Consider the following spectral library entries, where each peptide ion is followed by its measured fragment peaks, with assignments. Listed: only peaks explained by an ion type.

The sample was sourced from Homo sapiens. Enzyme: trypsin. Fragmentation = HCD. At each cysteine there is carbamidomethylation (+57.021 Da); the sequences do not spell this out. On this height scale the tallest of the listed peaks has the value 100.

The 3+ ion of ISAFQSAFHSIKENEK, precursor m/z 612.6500
110.073 16 imm H
120.082 81 imm F
129.104 37 y1-H2O
130.088 8 y1-NH3
147.114 8 y1
173.130 21 a2
183.115 41 b2-H2O
201.126 14 b2
254.152 13 b3-H2O
276.137 11 internal-FQ
645.333 65 y11^2+
647.342 17 y5
700.848 45 y12-NH3^2+
709.365 20 y12^2+
782.897 58 y13^2+
818.418 57 y14^2+
847.461 41 y7
861.936 100 y15^2+
984.525 20 y8
1289.666 38 y11
How sure: 0.99

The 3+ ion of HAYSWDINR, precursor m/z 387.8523
110.072 47 imm H
136.075 19 imm Y
158.092 12 y1-NH3
159.092 100 imm W
175.119 83 y1
181.108 19 a2
201.123 46 internal-DI-CO
209.103 88 b2
229.118 17 internal-DI
272.135 34 y2-NH3
289.162 48 y2
354.156 51 b3-H2O
372.167 13 b3
385.220 8 y3-NH3
402.246 87 y3
441.188 32 b4-H2O
459.199 13 b4
517.273 88 y4
How sure: 0.99

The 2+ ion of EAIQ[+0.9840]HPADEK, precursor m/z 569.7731
129.102 33 y1-H2O
130.086 16 y1-NH3
147.113 22 y1
173.092 25 a2
183.076 11 b2-H2O
201.087 26 b2
258.145 47 y2-H2O
267.109 18 internal-Q[+0.9840]H
276.155 40 y2
284.124 15 internal-PAD
380.193 9 internal-IQ[+0.9840]H
391.182 10 y3
413.166 17 internal-PADE
421.182 14 internal-HPAD
462.219 11 y4
541.261 12 y5-H2O
552.281 13 a5
559.271 100 y5
562.261 18 b5-H2O
580.272 14 b5
678.320 18 y6-H2O
696.331 22 y6
807.363 10 y7-H2O
825.373 20 y7
845.378 18 b8-H2O
863.390 12 b8
938.455 11 y8
How sure: 0.99

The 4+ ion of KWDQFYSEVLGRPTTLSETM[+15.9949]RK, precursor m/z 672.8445
102.055 22 imm E
120.081 63 imm F
129.103 58 y1-H2O
136.076 100 imm Y
147.113 20 y1
159.092 15 imm W
201.124 42 internal-LS
229.118 14 internal-EV
244.093 16 internal-DQ
551.300 15 y4
558.269 14 b4
664.868 18 y12-CH4SO^2+
668.339 13 p-H2O^4+
668.588 18 p-NH3^4+
696.867 45 y12^2+
705.336 36 b5
721.414 32 y13-CH4SO^2+
753.410 59 y13^2+
767.372 23 y6
770.949 17 y14-CH4SO^2+
802.946 30 y14^2+
803.443 35 y14^2+ iso1
867.467 22 y15^2+
904.952 15 b15^2+
910.982 41 y16^2+
992.514 14 y17^2+
1084.477 26 b8
How sure: 0.99